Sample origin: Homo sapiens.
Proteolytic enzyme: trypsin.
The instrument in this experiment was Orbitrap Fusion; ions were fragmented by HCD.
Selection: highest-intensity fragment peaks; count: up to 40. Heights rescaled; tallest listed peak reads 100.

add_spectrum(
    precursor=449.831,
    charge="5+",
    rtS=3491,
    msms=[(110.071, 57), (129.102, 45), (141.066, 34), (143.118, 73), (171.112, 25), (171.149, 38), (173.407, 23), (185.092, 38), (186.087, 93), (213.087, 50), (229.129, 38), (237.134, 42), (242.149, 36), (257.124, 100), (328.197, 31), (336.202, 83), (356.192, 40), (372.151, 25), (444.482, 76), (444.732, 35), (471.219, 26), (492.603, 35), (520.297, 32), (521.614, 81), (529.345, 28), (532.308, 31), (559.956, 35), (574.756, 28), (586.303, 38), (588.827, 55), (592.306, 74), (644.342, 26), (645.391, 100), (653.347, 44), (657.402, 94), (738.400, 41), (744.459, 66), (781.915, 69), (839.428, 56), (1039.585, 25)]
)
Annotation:
y5 532.308
y6 +L 645.391
y7 +V 744.459
y10 +SAH 1039.585
y10^2 520.297
y11^2 +H 588.827
y12^2 +E 653.347
y14^2 +GL 738.400
y14^3 492.603
y15^2 +S 781.915
y15^3 521.614
y16^2 +D 839.428
y16^3 559.956
y17^3 +P 592.306
b3 +GGA 186.087
b4 +A 257.124
b5 +V 356.192
b6 +D 471.219
y1-H2O 129.102
y12-H2O^2 644.342
a4 229.129
a5 328.197
int(AV-CO) 143.118
int(AV) 171.112
int(DP-CO) 185.092
int(DP) 213.087
int(HV) 237.134
int(AAV) 242.149
H immonium 110.071
Suggested sequence: GGAAVDPDSGLEHSAHVLEK[Methyl]GGK [medium, 70%]; alternatively GGAAVDPDSGLEHSAHVLE[Methyl]KGGK [very low, 10%]; alternatively GGAAVDPDSGLEHSAHVLEKGGK[Methyl] [very low, 5%]
The site of the modification is ambiguous.
Protein: Poly [ADP-ribose] polymerase 1 (PARP1, P09874)
Location: 529-551
Taxon: Homo sapiens
Observed mass: 2244.119 Da